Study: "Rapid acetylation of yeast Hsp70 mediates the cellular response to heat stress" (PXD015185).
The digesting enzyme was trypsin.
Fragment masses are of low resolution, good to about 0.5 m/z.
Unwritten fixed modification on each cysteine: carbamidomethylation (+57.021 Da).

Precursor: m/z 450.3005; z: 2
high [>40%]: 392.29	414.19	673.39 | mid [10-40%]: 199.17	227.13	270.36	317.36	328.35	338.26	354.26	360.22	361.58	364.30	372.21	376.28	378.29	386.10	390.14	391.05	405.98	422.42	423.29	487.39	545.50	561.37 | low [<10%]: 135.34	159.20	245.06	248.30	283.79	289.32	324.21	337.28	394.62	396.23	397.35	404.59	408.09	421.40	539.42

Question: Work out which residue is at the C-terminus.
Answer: K (lysine).

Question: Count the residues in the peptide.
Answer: 8 residues in total.

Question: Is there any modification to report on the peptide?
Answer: No modification to report.

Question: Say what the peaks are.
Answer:
| m/z | ion |
|---|---|
| 248.30 | y2 +TK |
| 545.50 | y5 +IAI |
| 673.39 | y6 +Q |
| 227.13 | b2 +LI |
| 539.42 | b5 +QIA |
| 338.26 | b3-NH3 |
| 199.17 | a2 |

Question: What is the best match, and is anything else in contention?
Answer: LIQIAITK
Estimated probability: 90%

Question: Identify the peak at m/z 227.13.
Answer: mz=227.13; ion=b2; description=the first 2 residues (LI), charge 1+

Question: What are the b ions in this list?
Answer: b2 and b5.

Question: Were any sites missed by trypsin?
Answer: Missed cleavages: none.

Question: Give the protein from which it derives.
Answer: Stress response protein NST1 (NST1, P53935), residues 598 to 605.